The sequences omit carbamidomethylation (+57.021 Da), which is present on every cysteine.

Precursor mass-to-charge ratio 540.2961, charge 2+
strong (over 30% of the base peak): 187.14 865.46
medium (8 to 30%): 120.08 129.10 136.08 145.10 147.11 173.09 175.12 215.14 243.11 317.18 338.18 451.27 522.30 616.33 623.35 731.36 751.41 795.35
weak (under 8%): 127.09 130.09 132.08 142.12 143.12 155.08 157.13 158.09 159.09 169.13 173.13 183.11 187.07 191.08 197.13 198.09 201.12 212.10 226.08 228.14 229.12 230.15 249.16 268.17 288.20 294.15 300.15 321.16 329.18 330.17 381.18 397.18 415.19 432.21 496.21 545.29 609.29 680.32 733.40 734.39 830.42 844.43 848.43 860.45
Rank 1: TLNQTALYR
Assignment confidence: 0.99
Modified residues: none
Share of listed intensity explained: 59%
Protein: Pyruvate kinase (pykA, B4EVU2)
Organism: Proteus mirabilis
Precursor neutral mass: 1078.578 Da
Order not fixed by the main ion series: T1-L2
Explained peaks: imm Y = 136.08; internal TA-CO = 145.10; internal TA-H2O = 155.08; y1-NH3 = 158.09; internal TA = 173.09; y1 = 175.12; a2 = 187.14; b2-H2O = 197.13; b2 = 215.14; internal LN = 228.14; internal NQ = 243.11; y2-NH3 = 321.16; b3 = 329.18; y2 = 338.18; y3 = 451.27; y4 = 522.30; y5 = 623.35; y6-H2O = 733.40; y6-NH3 = 734.39; y6 = 751.41; y7-NH3 = 848.43; y7 = 865.46

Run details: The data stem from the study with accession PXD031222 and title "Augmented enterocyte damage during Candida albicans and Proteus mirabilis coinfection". The study's record names Candida albicans and Proteus mirabilis HI4320. Sample details: strain: HI4320; medium: KBM cell culture medium; treatment: none (unconditioned medium); time: 5 h. The protease used was trypsin. MS used: Q Exactive HF.